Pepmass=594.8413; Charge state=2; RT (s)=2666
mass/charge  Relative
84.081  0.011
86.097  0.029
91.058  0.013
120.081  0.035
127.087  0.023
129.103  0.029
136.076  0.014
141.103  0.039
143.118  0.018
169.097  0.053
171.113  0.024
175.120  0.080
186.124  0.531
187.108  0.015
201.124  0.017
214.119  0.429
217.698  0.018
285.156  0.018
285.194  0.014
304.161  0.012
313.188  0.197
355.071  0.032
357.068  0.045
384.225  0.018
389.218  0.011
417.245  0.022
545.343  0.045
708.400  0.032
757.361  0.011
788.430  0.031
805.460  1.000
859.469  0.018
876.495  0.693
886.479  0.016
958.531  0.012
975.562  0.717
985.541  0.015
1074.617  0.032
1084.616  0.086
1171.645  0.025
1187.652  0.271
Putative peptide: NVVAPYKIER (secure, 99%)
Formula: C54H89N15O15; Calculated monoisotopic mass: 1187.6663 Da; Error: +1.5 ppm; Backbone bonds with an ion: 8 of 9; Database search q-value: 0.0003; Protein: Protein FAN (NSMAF, Q92636); Measured neutral mass: 1187.668 Da; Residues whose order the peaks leave open: N1-V2
Fragment assignments:
mz,ion
175.120,y(1) +R
304.161,y(2) +E
417.245,y(3) +I
545.343,y(4) +K
708.400,y(5) +Y
805.460,y(6) +P
876.495,y(7) +A
975.562,y(8) +V
214.119,b(2) +NV
313.188,b(3) +V
384.225,b(4) +A
788.430,y(6)-NH3
859.469,y(7)-NH3
958.531,y(8)-NH3
186.124,a(2)
285.194,a(3)
141.103,internal AP-CO
143.118,internal VA-CO
169.097,internal AP
171.113,internal VA
389.218,internal PYK
84.081,imm K-NH3
86.097,imm L/I
136.076,imm Y

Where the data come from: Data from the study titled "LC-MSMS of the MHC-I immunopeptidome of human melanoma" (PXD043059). This sample is of Homo sapiens origin. Sample details: extract: MHC class I immunoprecipitated peptides. These peptides were analyzed without prior protease digestion. Mass spectrometer used: orbitrap.